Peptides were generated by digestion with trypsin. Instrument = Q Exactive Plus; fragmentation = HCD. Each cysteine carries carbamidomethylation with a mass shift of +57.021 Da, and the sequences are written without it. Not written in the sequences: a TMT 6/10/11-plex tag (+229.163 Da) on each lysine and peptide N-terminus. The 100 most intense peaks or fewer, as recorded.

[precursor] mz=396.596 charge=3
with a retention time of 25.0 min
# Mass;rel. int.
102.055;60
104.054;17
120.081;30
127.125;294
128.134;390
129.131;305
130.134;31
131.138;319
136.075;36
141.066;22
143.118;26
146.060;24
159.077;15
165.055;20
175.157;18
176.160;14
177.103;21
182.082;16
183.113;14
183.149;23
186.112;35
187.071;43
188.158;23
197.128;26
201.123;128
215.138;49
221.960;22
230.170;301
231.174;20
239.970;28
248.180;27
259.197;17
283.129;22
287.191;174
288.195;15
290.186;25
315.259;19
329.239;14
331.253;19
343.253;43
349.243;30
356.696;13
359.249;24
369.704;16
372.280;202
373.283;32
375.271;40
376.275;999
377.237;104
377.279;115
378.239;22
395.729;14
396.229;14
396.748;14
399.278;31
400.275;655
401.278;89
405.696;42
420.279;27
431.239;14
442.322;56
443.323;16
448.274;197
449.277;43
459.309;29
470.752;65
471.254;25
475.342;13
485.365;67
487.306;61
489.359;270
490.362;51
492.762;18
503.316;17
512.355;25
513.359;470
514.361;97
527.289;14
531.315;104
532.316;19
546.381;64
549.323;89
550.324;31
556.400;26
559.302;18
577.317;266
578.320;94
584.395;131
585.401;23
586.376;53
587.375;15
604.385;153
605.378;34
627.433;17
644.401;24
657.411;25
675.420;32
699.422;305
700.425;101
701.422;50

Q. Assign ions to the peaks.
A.
- y1 +K, 376.275
- y2 +L, 489.359
- y3 +D, 604.385
- y4 +A, 675.420
- b1 +G, 287.191
- b2 +I, 400.275
- b3 +L, 513.359
- b4 +A, 584.395
- b5 +D, 699.422
- y1-NH3, 359.249
- y3-H2O, 586.376
- y4-H2O, 657.411
- a1, 259.197
- a2, 372.280
- a3, 485.365
- a4, 556.400
- int. AD-CO, 159.077
- int. AD, 187.071
- whole tag, 230.170
- reporter, 127.125
- reporter, 128.134
- reporter, 129.131
- reporter, 130.134
- reporter, 131.138
- whole tag isotope, 231.174
- b1 isotope, 288.195
- a2 isotope, 373.283
- y1 isotope, 377.279
- b2 isotope, 401.278
- y2 isotope, 490.362
- b3 isotope, 514.361
- b4 isotope, 585.401
- y3-H2O isotope, 587.375
- b5 isotope, 700.425
- b5 2nd isotope, 701.422

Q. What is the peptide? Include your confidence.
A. GILADLK (prob. 0.99)

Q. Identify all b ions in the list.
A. b1, b2, b3, b4 and b5.

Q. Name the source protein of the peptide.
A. Ribose-5-phosphate isomerase C-terminal domain-containing protein (D0Y83_15180, A0A5P6NGX9), residues 156 to 162.

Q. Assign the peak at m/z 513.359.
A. m/z 513.359: b3, the first 3 residues (GIL), charge 1+.

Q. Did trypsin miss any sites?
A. No site was missed.